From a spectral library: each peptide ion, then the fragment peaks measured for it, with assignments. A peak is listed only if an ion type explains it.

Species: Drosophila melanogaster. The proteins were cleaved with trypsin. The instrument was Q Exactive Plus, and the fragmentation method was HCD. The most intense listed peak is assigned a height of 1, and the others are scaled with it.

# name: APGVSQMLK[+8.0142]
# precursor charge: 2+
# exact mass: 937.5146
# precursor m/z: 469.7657
#m/z,INTENSITY,assignment
70.064,0.04,imm(P)
72.080,0.01,imm(V)
84.046,0.01,imm(Q-NH3)
86.098,0.17,imm(L/I)
104.054,0.01,imm(M)
127.088,0.01,internal-PG-CO
137.117,0.05,y_1-H2O
141.102,0.25,a_2
155.082,0.06,internal-PG
155.127,0.09,y_1
169.097,0.14,b_2
226.119,0.04,b_3
254.150,0.03,internal-PGV
268.211,0.03,y_2
297.192,0.05,a_4
325.188,0.03,b_4
347.138,0.01,internal-SQM
399.252,0.02,y_3
425.242,0.01,y_8-H2O++
434.247,1.00,y_8++
527.310,0.02,y_4
614.343,0.14,y_5
713.416,0.03,y_6
770.432,0.34,y_7
867.484,0.05,y_8
END
Certainty: secure, 99%

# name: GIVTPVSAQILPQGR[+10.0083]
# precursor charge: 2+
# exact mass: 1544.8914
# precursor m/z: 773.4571
#m/z,INTENSITY,assignment
143.119,0.14,a_2
169.135,0.08,internal-PV-CO
171.114,0.24,b_2
173.130,0.15,internal-VT-CO
183.114,0.03,internal-VT-H2O
185.129,0.08,y_1
197.129,0.10,internal-PV
199.110,0.03,internal-TP
199.181,0.04,internal-IL-CO
201.124,0.31,internal-VT
227.177,0.03,internal-IL
242.149,0.06,y_2
270.181,0.30,b_3
284.160,0.05,internal-PVS
298.176,0.06,internal-VTP
343.233,0.04,a_4
353.219,0.05,b_4-H2O
355.200,0.03,internal-PVSA
371.229,0.32,b_4
467.261,0.64,y_4
483.258,0.05,internal-PVSAQ
567.350,0.03,b_6
580.345,0.24,y_5
588.343,0.49,y_11++
596.342,0.05,internal-PVSAQI
638.867,0.22,y_12++
679.396,0.04,y_13-H2O++
693.429,0.13,y_6
764.454,0.04,precursor-H2O++
821.488,0.16,y_7
853.479,0.04,b_9
892.525,0.13,y_8
966.564,0.05,b_10
979.557,0.29,y_9
1078.628,0.07,y_10
1175.679,1.00,y_11
1276.726,0.17,y_12
1375.787,0.03,y_13
END
Certainty: secure, 99%

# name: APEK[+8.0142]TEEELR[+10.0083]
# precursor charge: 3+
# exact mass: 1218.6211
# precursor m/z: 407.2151
#m/z,INTENSITY,assignment
86.097,0.04,imm(L/I)
102.056,0.02,imm(E)
141.102,0.08,a_2
169.097,0.02,b_2
185.127,0.05,y_1
298.211,0.09,y_2
363.211,0.02,internal-PEK[+8.0142]
383.536,1.00,y_9+++
427.255,0.05,y_3
452.744,0.01,y_7-H2O++
461.752,0.08,y_7++
517.268,0.14,y_8-H2O++
526.274,0.10,y_8++
556.297,0.06,y_4
565.794,0.03,y_9-H2O++
574.800,0.25,y_9++
685.338,0.04,y_5
768.376,0.02,y_6-H2O
786.387,0.12,y_6
922.497,0.04,y_7
1051.539,0.02,y_8
END
Certainty: secure, 99%